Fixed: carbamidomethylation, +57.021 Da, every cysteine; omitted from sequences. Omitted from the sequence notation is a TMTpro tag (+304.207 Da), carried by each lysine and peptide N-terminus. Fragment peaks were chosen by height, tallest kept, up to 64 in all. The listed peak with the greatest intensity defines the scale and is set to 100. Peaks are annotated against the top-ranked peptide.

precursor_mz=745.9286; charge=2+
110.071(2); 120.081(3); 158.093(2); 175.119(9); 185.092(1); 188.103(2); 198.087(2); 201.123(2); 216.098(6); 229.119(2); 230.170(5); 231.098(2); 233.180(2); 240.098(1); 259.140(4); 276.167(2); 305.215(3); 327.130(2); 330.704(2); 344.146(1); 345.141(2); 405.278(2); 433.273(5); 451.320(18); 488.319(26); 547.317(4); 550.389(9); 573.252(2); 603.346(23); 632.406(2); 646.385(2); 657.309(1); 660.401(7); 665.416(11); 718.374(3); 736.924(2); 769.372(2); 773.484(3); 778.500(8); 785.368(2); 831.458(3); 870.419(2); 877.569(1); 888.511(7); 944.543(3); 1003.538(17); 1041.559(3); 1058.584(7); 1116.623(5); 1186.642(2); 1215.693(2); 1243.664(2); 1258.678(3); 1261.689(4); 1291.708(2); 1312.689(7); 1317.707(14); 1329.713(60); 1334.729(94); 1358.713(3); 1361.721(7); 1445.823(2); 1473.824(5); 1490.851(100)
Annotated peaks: y1-NH3 (158.093); y1 (175.119); y2-NH3 (259.140); y2 (276.167); cleaved tag (305.215); int LDD (344.146); a1 (405.278); b1 (433.273); y4 (488.319); b2 (547.317); y5 (603.346); a3 (632.406); b3 (660.401); y6 (718.374); p-H2O++ (736.924); b4 (773.484); y7 (831.458); b5 (888.511); y8 (944.543); b6 (1003.538); y9-NH3 (1041.559); y9 (1058.584); b7 (1116.623); b8 (1215.693); p (1490.851)
Proposed peptide: QNLLDDLVTR, 99%
Mods: only the fixed ones | Matched intensity: 45% | Backbone bonds with an ion: 9 of 9 | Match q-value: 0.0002 | Source protein: Syntaxin-8 (Stx8, Q9Z2Q7) | Organism: Rattus norvegicus | Observed mass: 1489.843 Da

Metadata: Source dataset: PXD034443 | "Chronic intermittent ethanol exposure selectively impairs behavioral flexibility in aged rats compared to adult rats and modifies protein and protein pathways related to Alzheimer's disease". This one is from Rattus norvegicus. Sample conditions: material: hippocampus; time: young adult (8 weeks old at start); tmt mix: ethanol gavage and water gavage rats; fraction: 2. The sample was digested using trypsin. The mass spectrometer used for acquisition was Q Exactive HF.